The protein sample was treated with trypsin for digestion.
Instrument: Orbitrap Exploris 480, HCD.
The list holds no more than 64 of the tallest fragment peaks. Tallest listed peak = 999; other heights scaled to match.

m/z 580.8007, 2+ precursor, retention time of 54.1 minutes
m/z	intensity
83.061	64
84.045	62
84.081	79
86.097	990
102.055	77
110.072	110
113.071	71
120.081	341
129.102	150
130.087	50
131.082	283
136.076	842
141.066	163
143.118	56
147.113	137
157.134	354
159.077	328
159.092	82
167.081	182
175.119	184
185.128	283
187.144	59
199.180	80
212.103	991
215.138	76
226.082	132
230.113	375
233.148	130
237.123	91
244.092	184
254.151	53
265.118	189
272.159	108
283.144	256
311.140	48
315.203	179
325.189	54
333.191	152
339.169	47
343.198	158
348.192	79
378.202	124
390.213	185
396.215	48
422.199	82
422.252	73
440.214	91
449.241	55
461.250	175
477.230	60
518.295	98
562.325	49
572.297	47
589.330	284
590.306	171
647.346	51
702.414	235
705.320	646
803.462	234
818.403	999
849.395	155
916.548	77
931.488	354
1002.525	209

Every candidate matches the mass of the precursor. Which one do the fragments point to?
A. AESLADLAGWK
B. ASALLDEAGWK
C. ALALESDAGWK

B - ASALLDEAGWK. Looking at matched b and y ions, we get 4 for A, 11 for B and 5 for C.

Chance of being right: 99%
Peaks accounted for: immonium E-H2O 84.045, immonium K-NH3 84.081, immonium L/I 86.097, immonium E 102.055, y1-H2O 129.102, y1-NH3 130.087, a2 131.082, b2-H2O 141.066, y1 147.113, int(AL-CO) 157.134, b2 159.077, immonium W 159.092, int(AL) 185.128, b3-H2O 212.103, b3 230.113, int(SAL-H2O) 254.151, int(SAL) 272.159, a4 315.203, b4-H2O 325.189, y2 333.191, b4 343.198, y3 390.213, y4 461.250, y6 705.320, y7 818.403, y8 931.488, y9 1002.525